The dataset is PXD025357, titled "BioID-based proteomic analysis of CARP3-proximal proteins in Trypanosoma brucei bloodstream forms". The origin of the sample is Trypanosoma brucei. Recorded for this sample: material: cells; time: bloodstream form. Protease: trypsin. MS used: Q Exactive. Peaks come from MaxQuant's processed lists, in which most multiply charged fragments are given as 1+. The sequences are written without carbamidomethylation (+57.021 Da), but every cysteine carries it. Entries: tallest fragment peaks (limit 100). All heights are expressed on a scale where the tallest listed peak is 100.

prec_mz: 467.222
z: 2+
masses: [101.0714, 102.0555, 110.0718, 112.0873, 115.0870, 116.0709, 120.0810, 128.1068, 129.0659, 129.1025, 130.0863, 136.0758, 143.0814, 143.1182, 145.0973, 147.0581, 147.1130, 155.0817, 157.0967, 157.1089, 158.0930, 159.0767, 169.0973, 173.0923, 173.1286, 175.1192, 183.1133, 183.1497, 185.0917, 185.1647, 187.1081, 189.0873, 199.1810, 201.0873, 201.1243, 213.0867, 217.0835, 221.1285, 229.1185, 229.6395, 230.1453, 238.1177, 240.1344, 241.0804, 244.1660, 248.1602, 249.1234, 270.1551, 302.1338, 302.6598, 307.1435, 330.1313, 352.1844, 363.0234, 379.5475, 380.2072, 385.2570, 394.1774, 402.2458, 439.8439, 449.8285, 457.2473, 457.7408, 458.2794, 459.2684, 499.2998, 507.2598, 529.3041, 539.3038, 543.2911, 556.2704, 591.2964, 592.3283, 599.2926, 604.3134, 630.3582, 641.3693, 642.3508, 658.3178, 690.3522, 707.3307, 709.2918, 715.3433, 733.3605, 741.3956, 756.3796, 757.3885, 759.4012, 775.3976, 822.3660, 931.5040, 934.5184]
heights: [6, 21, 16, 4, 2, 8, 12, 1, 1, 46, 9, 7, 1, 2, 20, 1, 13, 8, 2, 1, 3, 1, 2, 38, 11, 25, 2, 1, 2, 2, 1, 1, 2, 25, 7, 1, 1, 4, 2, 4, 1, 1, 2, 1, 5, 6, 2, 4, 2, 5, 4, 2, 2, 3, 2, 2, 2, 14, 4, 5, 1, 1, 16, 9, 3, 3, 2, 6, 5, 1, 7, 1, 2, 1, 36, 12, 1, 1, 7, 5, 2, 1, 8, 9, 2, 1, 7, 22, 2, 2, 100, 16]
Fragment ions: {"102.0555": "immonium E", "129.1025": "y1-H2O", "130.0863": "y1-NH3", "147.1130": "y1", "173.0923": "a2", "201.0873": "b2", "302.1338": "a3", "302.6598": "y5++", "307.1435": "y2", "330.1313": "b3", "394.1774": "y3", "507.2598": "y4", "604.3134": "y5", "715.3433": "y6-H2O", "733.3605": "y6"}
Suggested sequence: AEEPISCK - 0.99
PTMs: only the fixed ones
Elemental formula: C38H64N10O15S
Intensity explained: 34%
Bond coverage: 6 of 7
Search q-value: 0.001
Protein match: Glucosidase 2 subunit beta (Tb07.29K4.250, Q57VU0)
Taxon: Trypanosoma brucei
Order not fixed by the main ion series: A1-E2